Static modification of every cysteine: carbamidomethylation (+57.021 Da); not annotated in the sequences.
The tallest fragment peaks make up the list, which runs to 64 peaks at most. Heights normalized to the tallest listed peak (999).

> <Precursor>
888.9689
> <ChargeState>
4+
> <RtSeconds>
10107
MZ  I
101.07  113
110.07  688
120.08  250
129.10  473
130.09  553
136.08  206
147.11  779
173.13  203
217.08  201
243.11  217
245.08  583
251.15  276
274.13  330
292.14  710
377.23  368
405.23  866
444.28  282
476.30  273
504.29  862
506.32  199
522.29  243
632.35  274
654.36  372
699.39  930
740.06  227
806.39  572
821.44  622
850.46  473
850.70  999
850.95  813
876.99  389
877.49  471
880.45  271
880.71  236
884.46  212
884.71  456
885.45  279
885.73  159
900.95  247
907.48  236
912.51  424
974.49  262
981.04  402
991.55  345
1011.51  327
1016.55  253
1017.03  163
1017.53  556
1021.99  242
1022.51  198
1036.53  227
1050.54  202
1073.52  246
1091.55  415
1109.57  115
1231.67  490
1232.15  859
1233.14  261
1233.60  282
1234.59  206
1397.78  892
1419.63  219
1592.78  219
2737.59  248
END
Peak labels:
* 699.39 = y13^2
* 1397.78 = y13
* 405.23 = b4
* 504.29 = b5
* 147.11 = y1
* 292.14 = b3
* 110.07 = imm(H)
* 821.44 = y23^3
* 130.09 = y1-17
* 1231.67 = y23^2
* 129.10 = y1-18
* 877.49 = y17^2 isotope
* 884.71 = precursor-17^4
* 912.51 = y18^2
* 1091.55 = b11
* 981.04 = y19^2
* 876.99 = y17^2
* 654.36 = y19^3
* 377.23 = y7-17^2
* 274.13 = b3-18
* 444.28 = y4
* 251.15 = internal HL
* 632.35 = b6
* 476.30 = a5
* 974.49 = y28^3
* 1016.55 = y20^2
* 120.08 = imm(F)
* 900.95 = b17^2
* 1073.52 = b11-18
* 1021.99 = b20^2
* 740.06 = y21^3
* 1592.78 = b15
* 243.11 = internal AGN
* 884.46 = precursor-18^4
* 506.32 = y9^2
* 101.07 = imm(Q)
Sequence: GPHLVQSDGTVPFWAHAGNAIPSSDQIRVAPSLK (highly likely)
Modifications: none; Formula: C159H246N46O47; Matched intensity: 61%; Bonds covered: 15 of 33; Protein: Protein ERGIC-53 (LMAN1, P49257); Position in protein: 54-87

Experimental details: organism=Homo sapiens. Recorded for this sample: method: Q Exactive, LC-MS/MS. The proteins had been digested by trypsin. These are HCD spectra.